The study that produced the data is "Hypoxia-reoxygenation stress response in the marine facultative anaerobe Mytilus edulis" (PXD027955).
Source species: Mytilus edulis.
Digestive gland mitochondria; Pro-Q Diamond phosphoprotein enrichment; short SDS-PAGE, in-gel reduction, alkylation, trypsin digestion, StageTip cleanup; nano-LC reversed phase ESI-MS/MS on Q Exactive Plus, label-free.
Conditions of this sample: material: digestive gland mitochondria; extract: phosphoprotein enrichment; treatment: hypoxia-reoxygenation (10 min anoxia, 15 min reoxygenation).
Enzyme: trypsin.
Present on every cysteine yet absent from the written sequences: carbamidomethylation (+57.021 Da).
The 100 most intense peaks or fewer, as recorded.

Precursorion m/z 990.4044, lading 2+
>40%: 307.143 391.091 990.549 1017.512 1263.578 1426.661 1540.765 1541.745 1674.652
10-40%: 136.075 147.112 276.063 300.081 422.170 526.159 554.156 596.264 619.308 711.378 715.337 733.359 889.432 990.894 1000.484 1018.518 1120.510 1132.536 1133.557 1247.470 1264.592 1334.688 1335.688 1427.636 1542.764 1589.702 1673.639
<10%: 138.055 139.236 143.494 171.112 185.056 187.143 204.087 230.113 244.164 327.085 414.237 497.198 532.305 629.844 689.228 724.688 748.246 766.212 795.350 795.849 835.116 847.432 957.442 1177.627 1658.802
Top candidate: DCDYYMDQRPTIDCK (99%)
Molecular formula: C81H122N22O30S3 | Mass error: +4.2 ppm | Intensity explained: 55% | Cleavages seen: 10 of 14 | From protein: Uncharacterized protein (MEDL_47722, A0A8S3TN38) | Residues: 560-574 | Measured neutral mass: 1978.794 Da | Residues the ladder does not order: D1-C2, Q8-R9, P10-I12
Ion assignments: [(136.075, "immonium Y"), (147.112, "y1"), (276.063, "b2"), (307.143, "y2"), (391.091, "b3"), (422.170, "y3"), (526.159, "a4"), (554.156, "b4"), (715.337, "y6-H2O"), (733.359, "y6"), (795.350, "y12^2"), (795.849, "y12^2 isotope"), (1000.484, "y8-NH3"), (1017.512, "y8"), (1018.518, "y8 isotope"), (1132.536, "y9"), (1263.578, "y10"), (1264.592, "y10 isotope"), (1426.661, "y11"), (1589.702, "y12"), (1673.639, "b13"), (1674.652, "b13 isotope")]